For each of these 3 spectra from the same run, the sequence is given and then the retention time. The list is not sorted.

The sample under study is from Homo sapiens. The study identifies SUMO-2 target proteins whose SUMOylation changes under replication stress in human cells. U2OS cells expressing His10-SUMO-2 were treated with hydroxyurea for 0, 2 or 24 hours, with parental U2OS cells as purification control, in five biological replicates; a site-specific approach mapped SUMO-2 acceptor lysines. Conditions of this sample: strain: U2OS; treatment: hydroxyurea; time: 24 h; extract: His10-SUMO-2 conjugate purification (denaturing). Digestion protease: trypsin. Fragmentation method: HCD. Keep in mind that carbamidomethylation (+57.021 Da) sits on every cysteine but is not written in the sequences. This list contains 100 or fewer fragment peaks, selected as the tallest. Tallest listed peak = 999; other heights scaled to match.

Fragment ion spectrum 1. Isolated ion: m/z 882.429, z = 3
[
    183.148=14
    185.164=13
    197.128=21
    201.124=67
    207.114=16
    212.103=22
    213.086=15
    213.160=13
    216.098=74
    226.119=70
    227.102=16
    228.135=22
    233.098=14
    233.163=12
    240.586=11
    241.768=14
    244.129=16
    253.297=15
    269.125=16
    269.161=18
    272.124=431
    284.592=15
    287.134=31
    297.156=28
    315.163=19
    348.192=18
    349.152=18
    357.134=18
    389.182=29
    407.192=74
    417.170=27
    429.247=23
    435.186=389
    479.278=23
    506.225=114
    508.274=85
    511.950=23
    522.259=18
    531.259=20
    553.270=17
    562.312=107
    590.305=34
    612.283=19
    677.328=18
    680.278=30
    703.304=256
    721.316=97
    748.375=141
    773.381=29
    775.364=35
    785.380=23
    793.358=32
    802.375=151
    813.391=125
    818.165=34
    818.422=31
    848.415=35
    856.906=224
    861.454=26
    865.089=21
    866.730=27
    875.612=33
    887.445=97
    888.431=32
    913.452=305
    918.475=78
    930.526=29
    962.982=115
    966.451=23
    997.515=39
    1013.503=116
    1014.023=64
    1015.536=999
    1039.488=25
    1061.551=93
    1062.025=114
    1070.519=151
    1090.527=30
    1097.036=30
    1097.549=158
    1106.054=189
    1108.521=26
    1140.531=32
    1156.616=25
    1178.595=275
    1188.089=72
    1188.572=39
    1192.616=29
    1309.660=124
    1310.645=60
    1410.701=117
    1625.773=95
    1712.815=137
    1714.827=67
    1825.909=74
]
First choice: [+43.0058]-DLYANTVLSGGTTMYPGIADRMQK
Probability correct: 0.99
Fragment matches: 1015.54: y9, 272.12: b2, 435.19: b3, 913.45: y17 2+, 1178.60: y10, 703.30: b6-H2O, 856.91: y16 2+, 1106.05: y21 2+, 1097.55: y21-NH3 2+, 802.38: b7-H2O, 1070.52: y20 2+, 748.38: y6, 1712.82: y16, 813.39: y15 2+, 1309.66: y11, 1410.70: y12, 1013.50: y19 2+, 962.98: y18 2+, 506.23: b4, 1062.03: y20-NH3 2+, 562.31: y4, 721.32: b6, 1625.77: y15, 508.27: y9 2+, 918.48: y8, 407.19: a3, 1825.91: y17, 216.10: NT internal, 201.12: TV internal, 997.52: y9-H2O, 287.13: ANT internal, 1097.04: y21-H2O 2+, 389.18: y3-NH3, 297.16: NTV-H2O internal, 417.17: b3-H2O, 861.45: y7, 315.16: NTV internal, 348.19: LYA internal, 677.33: y5, 349.15: YAN internal, 244.13: a2, 269.13: ANT-H2O internal, 185.16: VL-CO internal, 213.16: VL internal
Elution time: 77.8 minutes

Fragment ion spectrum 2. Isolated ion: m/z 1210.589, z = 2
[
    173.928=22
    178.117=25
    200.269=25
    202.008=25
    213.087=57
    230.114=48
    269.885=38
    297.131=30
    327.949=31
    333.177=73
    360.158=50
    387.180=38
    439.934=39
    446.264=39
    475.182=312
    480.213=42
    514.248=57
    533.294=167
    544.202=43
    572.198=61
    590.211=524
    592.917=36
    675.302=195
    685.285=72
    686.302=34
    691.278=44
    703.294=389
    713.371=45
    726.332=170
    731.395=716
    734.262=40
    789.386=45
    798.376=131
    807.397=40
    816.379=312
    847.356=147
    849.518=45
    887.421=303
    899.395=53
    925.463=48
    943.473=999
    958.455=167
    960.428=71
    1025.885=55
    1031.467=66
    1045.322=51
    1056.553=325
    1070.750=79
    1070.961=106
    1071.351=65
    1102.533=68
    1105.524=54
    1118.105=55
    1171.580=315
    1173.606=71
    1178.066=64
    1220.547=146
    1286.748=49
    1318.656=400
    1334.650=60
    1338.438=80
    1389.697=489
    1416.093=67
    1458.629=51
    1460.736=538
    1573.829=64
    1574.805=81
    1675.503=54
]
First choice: [+43.0058]-TPDFDDLLAAFDIPDPTSLDAK
Probability correct: 0.90
Fragment matches: 943.47: y9, 731.40: y7, 1460.74: y14, 590.21: PDFDD internal, 1389.70: y13, 1318.66: y12, 703.29: PDFDDL internal, 1056.55: y10, 1171.58: y11, 475.18: PDFD internal, 533.29: y5, 847.36: b7, 333.18: y3, 960.43: b8, 1031.47: b9, 1573.83: y15, 213.09: PD internal, 514.25: PTSLD internal, 360.16: PDF internal, 925.46: y9-H2O, 713.37: y7-H2O, 734.26: b6, 446.26: y4
Elution time: 102.8 minutes

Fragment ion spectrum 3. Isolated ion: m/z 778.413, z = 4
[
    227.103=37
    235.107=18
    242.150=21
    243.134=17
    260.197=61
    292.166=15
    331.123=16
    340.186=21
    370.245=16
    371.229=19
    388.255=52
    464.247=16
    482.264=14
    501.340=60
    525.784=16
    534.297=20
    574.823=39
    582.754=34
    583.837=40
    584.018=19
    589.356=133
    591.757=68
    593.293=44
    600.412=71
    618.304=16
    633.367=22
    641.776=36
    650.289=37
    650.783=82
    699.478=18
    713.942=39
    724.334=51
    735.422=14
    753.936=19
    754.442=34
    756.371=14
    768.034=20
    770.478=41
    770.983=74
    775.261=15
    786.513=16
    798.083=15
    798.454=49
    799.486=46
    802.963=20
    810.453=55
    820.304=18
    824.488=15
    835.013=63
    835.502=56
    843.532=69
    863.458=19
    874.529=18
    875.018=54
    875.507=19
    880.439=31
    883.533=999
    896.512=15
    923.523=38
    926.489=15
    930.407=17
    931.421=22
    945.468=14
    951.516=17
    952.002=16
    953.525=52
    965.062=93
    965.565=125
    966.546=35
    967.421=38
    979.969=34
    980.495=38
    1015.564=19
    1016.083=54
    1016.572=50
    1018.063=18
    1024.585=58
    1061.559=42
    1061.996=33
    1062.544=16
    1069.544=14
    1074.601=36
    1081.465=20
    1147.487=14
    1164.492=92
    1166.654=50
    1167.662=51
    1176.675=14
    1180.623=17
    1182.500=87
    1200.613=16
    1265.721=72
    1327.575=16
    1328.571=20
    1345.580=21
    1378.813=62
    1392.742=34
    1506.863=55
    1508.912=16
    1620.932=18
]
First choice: AYKTEMQDNTYPEILRSNLGSVVLQLK
Probability correct: 0.99
Fragment matches: 883.53: y16 2+, 589.36: y16 3+, 965.57: y17 2+ 13C, 965.06: y17 2+, 1164.49: b10-H2O, 1182.50: b10, 770.98: y14 2+ 13C, 600.41: y5, 843.53: y8, 591.76: b10 2+, 835.01: y15 2+, 260.20: y2, 501.34: y4, 875.02: y16-NH3 2+, 388.26: y3, 724.33: b6, 593.29: b5, 770.48: y14 2+, 713.94: y13 2+, 967.42: b8, 227.10: PE internal, 582.75: b10-H2O 2+, 1345.58: b11, 340.19: PEI internal, 242.15: LQ internal, 1328.57: b11-H2O 13C, 1081.47: b9, 371.23: y3-NH3, 235.11: b2, 699.48: y6, 874.53: y16-H2O 2+, 243.13: EI internal, 464.25: b4, 370.25: y3-H2O, 786.51: y7, 1327.58: b11-H2O, 331.12: DNT internal, 292.17: YK internal
Elution time: 78.5 minutes